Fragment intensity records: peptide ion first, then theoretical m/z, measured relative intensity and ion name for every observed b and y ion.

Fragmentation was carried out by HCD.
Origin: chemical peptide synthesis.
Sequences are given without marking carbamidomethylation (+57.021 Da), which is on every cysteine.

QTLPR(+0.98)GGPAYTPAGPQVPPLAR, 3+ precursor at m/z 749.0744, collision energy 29
175.119; I=3 [y1+]
230.114; I=9 [b2+]
246.156; I=3 [y2+]
277.176; I=11 [y5++]
343.198; I=4 [b3+]
439.266; I=23 [y8++]
456.293; I=7 [y4+]
467.777; I=3 [y9++]
551.822; I=69 [y11++]
553.346; I=100 [y5+]
602.346; I=14 [y12++]
652.414; I=16 [y6+]
711.378; I=3 [b7+]
877.525; I=33 [y8+]
879.468; I=10 [b9+]
934.547; I=31 [y9+]
1005.584; I=12 [y10+]
1042.532; I=3 [b10+]
1102.637; I=58 [y11+]
1143.579; I=10 [b11+]
1203.684; I=2 [y12+]

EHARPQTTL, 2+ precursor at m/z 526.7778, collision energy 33
132.102; I=14 [y1+]
233.150; I=29 [y2+]
267.109; I=46 [b2+]
296.154; I=1 [b5++]
334.197; I=2 [y3+]
338.146; I=8 [b3+]
360.183; I=9 [b6++]
410.707; I=15 [b7++]
461.230; I=13 [b8++]
462.256; I=37 [y4+]
494.247; I=15 [b4+]
559.309; I=11 [y5+]
591.300; I=2 [b5+]
715.410; I=20 [y6+]
719.358; I=15 [b6+]
786.447; I=100 [y7+]
820.406; I=12 [b7+]
921.454; I=7 [b8+]
923.506; I=2 [y8+]

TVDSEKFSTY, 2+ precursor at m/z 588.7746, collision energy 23
182.081; I=17 [y1+]
201.123; I=42 [b2+]
283.129; I=6 [y2+]
316.150; I=8 [b3+]
403.182; I=2 [b4+]
532.225; I=2 [b5+]
538.251; I=2 [y9++]
645.324; I=5 [y5+]
774.367; I=4 [y6+]
807.388; I=3 [b7+]
861.399; I=13 [y7+]
894.420; I=7 [b8+]
976.426; I=100 [y8+]
995.468; I=12 [b9+]
1075.494; I=1 [y9+]

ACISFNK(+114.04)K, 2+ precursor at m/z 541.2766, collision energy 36
147.113; I=3 [y1+]
232.075; I=100 [b2+]
345.159; I=4 [b3+]
389.251; I=49 [y2+]
432.191; I=2 [b4+]
503.294; I=28 [y3+]
650.362; I=19 [y4+]
737.394; I=60 [y5+]
850.478; I=27 [y6+]

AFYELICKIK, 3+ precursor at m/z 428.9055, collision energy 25
147.113; I=8 [y1+]
219.113; I=17 [b2+]
260.197; I=3 [y2+]
274.665; I=1 [y4++]
331.207; I=2 [y5++]
382.176; I=1 [b3+]
387.749; I=8 [y6++]
388.292; I=3 [y3+]
452.270; I=11 [y7++]
511.219; I=2 [b4+]
533.802; I=100 [y8++]
548.323; I=18 [y4+]
607.336; I=24 [y9++]
661.407; I=13 [y5+]
774.491; I=22 [y6+]
903.533; I=8 [y7+]

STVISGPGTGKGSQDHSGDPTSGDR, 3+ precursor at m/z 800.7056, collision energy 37
175.119; I=15 [y1+]
189.087; I=14 [b2+]
288.155; I=17 [b3+]
347.167; I=2 [y3+]
401.239; I=3 [b4+]
434.199; I=3 [y4+]
514.723; I=2 [y10++]
535.247; I=2 [y5+]
632.300; I=100 [y6+]
708.293; I=4 [y14++]
747.327; I=2 [y7+]
772.340; I=3 [y15++]
800.415; I=5 [b9+]
800.851; I=6 [y16++]
804.348; I=8 [y8+]
851.375; I=3 [y17++]
879.885; I=4 [y18++]
891.380; I=12 [y9+]
928.412; I=10 [y19++]
956.923; I=8 [y20++]
1000.439; I=12 [y21++]
1028.439; I=12 [y10+]
1056.981; I=3 [y22++]
1143.466; I=3 [y11+]
1271.525; I=1 [y12+]
1358.557; I=2 [y13+]
1415.578; I=7 [y14+]
1600.695; I=2 [y16+]

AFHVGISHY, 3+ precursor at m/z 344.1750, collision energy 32
182.081; I=15 [y1+]
319.140; I=100 [y2+]
356.172; I=36 [b3+]
406.172; I=62 [y3+]
406.706; I=24 [y7++]
455.240; I=7 [b4+]
519.256; I=6 [y4+]
576.278; I=53 [y5+]
675.346; I=42 [y6+]
812.405; I=5 [y7+]

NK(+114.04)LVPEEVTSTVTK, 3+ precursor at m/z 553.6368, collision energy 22
147.113; I=3 [y1+]
248.160; I=5 [y2+]
285.174; I=1 [b4++]
318.682; I=7 [y6++]
333.700; I=6 [b5++]
347.229; I=2 [y3+]
357.188; I=9 [b2+]
368.216; I=16 [y7++]
398.222; I=7 [b6++]
432.737; I=3 [y8++]
448.277; I=7 [y4+]
462.743; I=27 [b7++]
470.272; I=14 [b3+]
512.277; I=13 [b8++]
535.309; I=30 [y5+]
545.785; I=75 [y10++]
562.801; I=8 [b9++]
569.341; I=64 [b4+]
595.319; I=5 [y11++]
636.356; I=100 [y6+]
651.861; I=4 [y12++]
666.393; I=2 [b5+]
706.375; I=1 [b12++]
735.425; I=41 [y7+]
772.930; I=4 [y13++]
795.436; I=20 [b6+]
864.467; I=23 [y8+]
924.479; I=61 [b7+]
993.510; I=5 [y9+]
1023.547; I=6 [b8+]
1090.563; I=8 [y10+]

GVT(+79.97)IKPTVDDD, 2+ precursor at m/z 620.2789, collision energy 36
134.045; I=89 [y1+]
157.097; I=43 [b2+]
249.072; I=100 [y2+]
338.111; I=59 [b3+]
364.099; I=16 [y3+]
661.268; I=100 [y6+]
789.362; I=92 [y7+]
902.447; I=13 [y8+]

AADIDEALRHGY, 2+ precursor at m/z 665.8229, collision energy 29
143.081; I=25 [b2+]
182.081; I=3 [y1+]
239.103; I=7 [y2+]
258.108; I=100 [b3+]
371.193; I=8 [b4+]
376.162; I=25 [y3+]
423.217; I=6 [y7++]
478.246; I=2 [b9++]
480.730; I=11 [y8++]
486.219; I=9 [b5+]
532.263; I=26 [y4+]
537.272; I=32 [y9++]
546.775; I=12 [b10++]
575.286; I=17 [b11++]
594.786; I=39 [y10++]
615.262; I=5 [b6+]
630.304; I=19 [y11++]
645.347; I=22 [y5+]
686.299; I=5 [b7+]
716.384; I=29 [y6+]
845.426; I=31 [y7+]
955.484; I=16 [b9+]
960.453; I=68 [y8+]
1073.537; I=11 [y9+]
1092.543; I=3 [b10+]
1188.564; I=12 [y10+]

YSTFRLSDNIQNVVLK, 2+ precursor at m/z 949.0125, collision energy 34
147.113; I=74 [y1+]
251.103; I=12 [b2+]
260.197; I=96 [y2+]
359.265; I=57 [y3+]
458.334; I=12 [y4+]
542.757; I=24 [b9++]
572.377; I=15 [y5+]
599.299; I=31 [b10++]
655.320; I=36 [b5+]
663.328; I=51 [b11++]
700.435; I=5 [y6+]
720.349; I=82 [b12++]
768.404; I=20 [b6+]
769.884; I=46 [b13++]
855.436; I=19 [b7+]
867.481; I=5 [y15++]
927.562; I=15 [y8+]
970.463; I=87 [b8+]
1042.589; I=3 [y9+]
1084.506; I=95 [b9+]
1129.621; I=5 [y10+]
1197.590; I=100 [b10+]
1325.648; I=48 [b11+]
1439.691; I=70 [b12+]
1538.760; I=38 [b13+]
1545.875; I=4 [y13+]
1637.828; I=35 [b14+]
1750.912; I=10 [b15+]

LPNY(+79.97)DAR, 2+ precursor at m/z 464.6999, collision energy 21
211.144; I=4 [b2+]
246.156; I=16 [y2+]
359.631; I=3 [y5++]
408.158; I=100 [y6++]
604.213; I=2 [y4+]
683.244; I=13 [b5+]
718.256; I=11 [y5+]
815.308; I=8 [y6+]